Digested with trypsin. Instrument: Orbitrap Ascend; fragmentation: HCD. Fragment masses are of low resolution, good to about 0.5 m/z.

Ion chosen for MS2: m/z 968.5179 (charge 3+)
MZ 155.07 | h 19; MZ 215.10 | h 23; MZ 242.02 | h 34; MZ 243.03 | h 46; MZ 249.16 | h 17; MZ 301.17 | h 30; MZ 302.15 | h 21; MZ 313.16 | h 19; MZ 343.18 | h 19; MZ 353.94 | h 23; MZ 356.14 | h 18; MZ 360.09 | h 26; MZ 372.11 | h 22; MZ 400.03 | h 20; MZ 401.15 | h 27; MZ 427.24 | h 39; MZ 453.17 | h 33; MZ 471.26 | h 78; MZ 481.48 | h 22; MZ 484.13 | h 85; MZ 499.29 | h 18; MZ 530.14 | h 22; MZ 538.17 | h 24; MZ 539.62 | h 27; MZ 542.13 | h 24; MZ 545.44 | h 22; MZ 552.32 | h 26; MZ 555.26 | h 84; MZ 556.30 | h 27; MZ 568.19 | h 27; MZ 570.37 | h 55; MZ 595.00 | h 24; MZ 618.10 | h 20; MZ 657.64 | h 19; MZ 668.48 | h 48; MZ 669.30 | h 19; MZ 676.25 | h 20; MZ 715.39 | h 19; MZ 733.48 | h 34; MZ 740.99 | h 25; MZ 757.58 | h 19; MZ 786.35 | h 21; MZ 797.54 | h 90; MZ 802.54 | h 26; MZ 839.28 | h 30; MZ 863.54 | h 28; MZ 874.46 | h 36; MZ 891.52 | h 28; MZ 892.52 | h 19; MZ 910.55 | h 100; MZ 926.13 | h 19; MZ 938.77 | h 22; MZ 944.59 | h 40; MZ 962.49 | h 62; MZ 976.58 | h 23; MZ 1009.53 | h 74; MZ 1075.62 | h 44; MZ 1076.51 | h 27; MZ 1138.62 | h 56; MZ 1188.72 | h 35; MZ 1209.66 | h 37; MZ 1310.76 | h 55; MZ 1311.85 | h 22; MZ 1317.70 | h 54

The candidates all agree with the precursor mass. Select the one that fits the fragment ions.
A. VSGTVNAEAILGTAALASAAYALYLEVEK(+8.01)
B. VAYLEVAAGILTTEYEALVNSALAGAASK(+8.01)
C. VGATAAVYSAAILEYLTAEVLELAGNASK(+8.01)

C - VGATAAVYSAAILEYLTAEVLELAGNASK(+8.01).

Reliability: 99%
Peak identities:
mz,ion
155.07,y1
242.02,y2
313.16,y3
427.24,y4
471.26,b6
484.13,y5
552.32,b7-H2O
555.26,y6
556.30,y6+i
570.37,b7
595.00,b13²⁺
668.48,y7
669.30,y7+i
715.39,b8-H2O
733.48,b8
740.99,b15²⁺
797.54,b16²⁺ or y8
874.46,b18-H2O²⁺
891.52,b10
910.55,y9
962.49,b11
1009.53,y10
1075.62,b12
1076.51,b12+i
1138.62,y11
1188.72,b13
1209.66,y12
1310.76,y13
1311.85,y13+i
1317.70,b14